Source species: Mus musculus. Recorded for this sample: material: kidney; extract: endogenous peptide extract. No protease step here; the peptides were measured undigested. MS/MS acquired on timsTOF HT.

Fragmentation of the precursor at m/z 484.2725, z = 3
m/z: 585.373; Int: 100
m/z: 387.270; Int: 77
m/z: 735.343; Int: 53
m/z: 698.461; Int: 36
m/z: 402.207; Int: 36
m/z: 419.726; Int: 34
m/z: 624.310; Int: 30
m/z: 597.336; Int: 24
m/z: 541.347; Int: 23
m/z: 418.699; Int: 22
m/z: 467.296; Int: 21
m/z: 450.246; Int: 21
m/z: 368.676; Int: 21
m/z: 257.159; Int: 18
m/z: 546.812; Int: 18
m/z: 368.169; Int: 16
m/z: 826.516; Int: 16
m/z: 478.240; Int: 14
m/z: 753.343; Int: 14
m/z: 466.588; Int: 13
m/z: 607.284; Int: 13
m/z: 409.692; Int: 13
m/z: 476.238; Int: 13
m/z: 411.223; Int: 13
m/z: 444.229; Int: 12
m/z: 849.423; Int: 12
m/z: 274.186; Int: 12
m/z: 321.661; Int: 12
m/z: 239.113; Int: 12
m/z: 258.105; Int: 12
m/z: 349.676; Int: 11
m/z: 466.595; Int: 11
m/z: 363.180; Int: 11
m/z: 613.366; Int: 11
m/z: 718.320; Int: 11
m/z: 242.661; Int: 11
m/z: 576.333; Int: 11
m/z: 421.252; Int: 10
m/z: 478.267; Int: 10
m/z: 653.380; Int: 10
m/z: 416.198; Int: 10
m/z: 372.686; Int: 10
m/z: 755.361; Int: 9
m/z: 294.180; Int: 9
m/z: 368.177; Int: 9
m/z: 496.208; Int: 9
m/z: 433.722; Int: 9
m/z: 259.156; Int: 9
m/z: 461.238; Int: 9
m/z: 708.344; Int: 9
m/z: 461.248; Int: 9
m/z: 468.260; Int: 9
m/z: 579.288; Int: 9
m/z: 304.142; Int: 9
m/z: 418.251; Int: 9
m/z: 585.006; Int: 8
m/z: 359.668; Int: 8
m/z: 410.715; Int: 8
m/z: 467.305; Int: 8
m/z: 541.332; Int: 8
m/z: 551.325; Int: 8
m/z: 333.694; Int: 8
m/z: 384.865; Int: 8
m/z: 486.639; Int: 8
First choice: EKTHEQLTPLVR, 0.99
Elemental formula: C63H107N19O20
Theoretical neutral mass: 1449.7940 Da
Bond coverage: 8 of 11
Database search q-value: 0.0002
Protein match: Apolipoprotein A-II (Apoa2, P09813)
Taxon: Mus musculus
Order not shown by the fragments: E1-K2, H4-E5, V11-R12
Peak labels: 239.11 (internal TH) | 242.66 (y4++) | 257.16 (y2-NH3) | 274.19 (y2) | 304.14 (b5-H2O++) | 368.18 (b6-H2O++) | 387.27 (y3) | 433.72 (b7++) | 467.30 (y4-NH3) | 478.24 (b4-H2O) | 478.27 (precursor-H2O+++) | 546.81 (y9++) | 585.37 (y5) | 597.34 (y10++) | 607.28 (b5-H2O) | 698.46 (y6) | 735.34 (b6-H2O) | 753.34 (b6) | 826.52 (y7) | 849.42 (b7-NH3)